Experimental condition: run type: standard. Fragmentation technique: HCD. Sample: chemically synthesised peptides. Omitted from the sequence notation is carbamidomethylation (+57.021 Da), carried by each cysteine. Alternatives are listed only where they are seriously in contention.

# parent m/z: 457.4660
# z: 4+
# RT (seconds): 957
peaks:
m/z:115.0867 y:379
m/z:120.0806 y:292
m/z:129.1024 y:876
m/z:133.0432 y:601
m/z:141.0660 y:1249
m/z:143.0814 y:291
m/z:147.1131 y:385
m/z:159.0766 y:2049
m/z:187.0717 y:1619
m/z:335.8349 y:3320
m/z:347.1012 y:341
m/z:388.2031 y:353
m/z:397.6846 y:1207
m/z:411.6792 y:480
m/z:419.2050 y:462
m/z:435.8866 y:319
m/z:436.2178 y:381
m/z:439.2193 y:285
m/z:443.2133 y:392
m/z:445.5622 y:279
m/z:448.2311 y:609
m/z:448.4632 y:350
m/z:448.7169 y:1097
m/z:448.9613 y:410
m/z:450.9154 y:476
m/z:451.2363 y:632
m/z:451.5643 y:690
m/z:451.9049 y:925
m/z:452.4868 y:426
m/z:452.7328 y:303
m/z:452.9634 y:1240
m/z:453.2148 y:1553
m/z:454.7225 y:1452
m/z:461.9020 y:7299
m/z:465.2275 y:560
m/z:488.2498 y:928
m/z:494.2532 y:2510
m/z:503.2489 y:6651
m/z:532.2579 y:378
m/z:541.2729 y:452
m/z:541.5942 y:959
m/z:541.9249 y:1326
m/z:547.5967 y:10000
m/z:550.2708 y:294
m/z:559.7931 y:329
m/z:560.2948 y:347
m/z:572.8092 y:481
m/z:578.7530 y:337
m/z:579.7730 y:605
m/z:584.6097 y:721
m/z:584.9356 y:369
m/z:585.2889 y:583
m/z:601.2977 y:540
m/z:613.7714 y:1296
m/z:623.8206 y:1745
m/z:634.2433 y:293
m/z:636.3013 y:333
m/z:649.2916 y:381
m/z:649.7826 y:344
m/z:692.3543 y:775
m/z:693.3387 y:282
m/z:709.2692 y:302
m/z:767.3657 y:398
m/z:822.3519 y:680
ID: GECPHGALPAASRTSCR
Probability: 99%
Competing matches: nothing close
PTMs: only the fixed ones; Monoisotopic mass: 1825.8312 Da; Precursor error: +2.0 ppm; Bonds covered: 9 of 16; Residues the ladder does not order: G6-A7, A11-R17
Peaks accounted for: 419.2050: y7(2+); 454.7225: y8(2+); 503.2489: y9(2+); 335.8349: y9(3+); 559.7931: y10(2+); 623.8206: y12(2+); 692.3543: y13(2+); 461.9020: y13(3+); 494.2532: y14(3+); 547.5967: y15(3+); 443.2133: y16(4+); 187.0717: b2; 347.1012: b3; 709.2692: b7; 822.3519: b8; 411.6792: b8(2+); 159.0766: a2; 452.9634: precursor-H2O(4+); 115.0867: internal AA-CO; 143.0814: internal AA; 133.0432: Imm-C(cam); 453.2148: precursor-H2O(4+) 13C; 560.2948: y10(2+) 13C